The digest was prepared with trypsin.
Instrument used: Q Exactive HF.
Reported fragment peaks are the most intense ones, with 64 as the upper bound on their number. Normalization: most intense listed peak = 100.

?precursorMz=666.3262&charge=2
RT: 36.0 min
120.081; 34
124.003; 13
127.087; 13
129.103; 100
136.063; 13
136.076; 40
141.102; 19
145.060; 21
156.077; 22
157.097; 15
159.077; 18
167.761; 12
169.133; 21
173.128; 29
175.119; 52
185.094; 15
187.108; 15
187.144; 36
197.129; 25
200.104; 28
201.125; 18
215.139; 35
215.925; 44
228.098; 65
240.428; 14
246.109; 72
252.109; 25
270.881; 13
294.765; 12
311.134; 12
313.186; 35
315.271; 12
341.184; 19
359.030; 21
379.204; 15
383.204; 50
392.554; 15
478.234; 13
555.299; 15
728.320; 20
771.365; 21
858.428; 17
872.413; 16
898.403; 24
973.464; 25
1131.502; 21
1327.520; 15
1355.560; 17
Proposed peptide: SGTLTTSETAHNL
Confidence: almost certain
PTMs: none
Bond coverage: 6 of 12
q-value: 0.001
Precursor neutral mass: 1330.638 Da
Termini: one end was not made by the enzyme
Ions assigned:
b2: 145.060
b3-H2O: 228.098
b3: 246.109
b4-H2O: 341.184
y3: 383.204
y9-H2O^2+: 478.234
y7: 771.365
y8: 872.413
y9: 973.464